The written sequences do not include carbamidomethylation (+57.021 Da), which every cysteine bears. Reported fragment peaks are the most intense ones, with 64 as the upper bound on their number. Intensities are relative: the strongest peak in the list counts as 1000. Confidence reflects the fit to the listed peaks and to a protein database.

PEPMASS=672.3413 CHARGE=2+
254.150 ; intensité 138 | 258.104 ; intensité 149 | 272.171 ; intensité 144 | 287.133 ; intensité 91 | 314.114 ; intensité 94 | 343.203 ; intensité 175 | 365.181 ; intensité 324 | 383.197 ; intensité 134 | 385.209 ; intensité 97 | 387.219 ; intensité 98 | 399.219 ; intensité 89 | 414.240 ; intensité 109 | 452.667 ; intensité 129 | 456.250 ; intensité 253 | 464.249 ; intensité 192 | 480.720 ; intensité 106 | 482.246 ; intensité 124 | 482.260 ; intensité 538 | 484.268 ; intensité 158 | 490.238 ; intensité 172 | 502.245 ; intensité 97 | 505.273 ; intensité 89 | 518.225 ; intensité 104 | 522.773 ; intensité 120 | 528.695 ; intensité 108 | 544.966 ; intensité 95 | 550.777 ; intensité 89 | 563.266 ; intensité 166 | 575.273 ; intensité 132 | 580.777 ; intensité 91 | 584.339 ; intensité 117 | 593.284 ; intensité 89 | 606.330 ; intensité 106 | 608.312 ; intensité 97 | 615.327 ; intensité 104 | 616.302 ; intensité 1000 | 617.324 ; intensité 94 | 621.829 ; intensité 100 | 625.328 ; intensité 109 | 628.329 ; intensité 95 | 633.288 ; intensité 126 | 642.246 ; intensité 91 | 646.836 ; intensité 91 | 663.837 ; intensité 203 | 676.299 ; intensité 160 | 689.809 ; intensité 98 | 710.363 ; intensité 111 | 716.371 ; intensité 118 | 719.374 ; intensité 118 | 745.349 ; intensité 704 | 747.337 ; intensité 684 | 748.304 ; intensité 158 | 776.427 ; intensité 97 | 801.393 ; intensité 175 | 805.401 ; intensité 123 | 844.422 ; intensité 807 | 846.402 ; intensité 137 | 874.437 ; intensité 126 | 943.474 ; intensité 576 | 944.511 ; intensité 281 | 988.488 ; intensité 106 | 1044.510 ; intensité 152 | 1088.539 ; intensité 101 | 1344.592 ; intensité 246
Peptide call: EGLTVVEPDGATR - 90%
Modified residues: none | Formula: C56H94N16O22 | Calculated mass: 1342.6729 Da | Precursor mass error: -3.6 ppm | Intensity explained: 35% | Bond coverage: 5 of 12 | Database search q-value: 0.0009 | Protein: Conserved hypothetical membrane protein (CCNA_02921, A0A0H3CBS8) | Location: 461-473 | Protein's organism: Caulobacter vibrioides | Stretches of unproven order: E1-L3, P8-R13
Peak labels: b4-H2O = 383.197 | b5-H2O = 482.260 | y10++ = 522.773 | y6 = 616.302 | precursor-NH3++ = 663.837 | b7-H2O = 710.363 | y7 = 745.349 | y8 = 844.422 | y9 = 943.474

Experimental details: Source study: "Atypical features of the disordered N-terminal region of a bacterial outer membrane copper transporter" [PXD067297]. Sample organism: Caulobacter vibrioides NA1000. Sample details: strain: NA1000; medium: PYE. Digested with trypsin. Instrument = timsTOF Pro.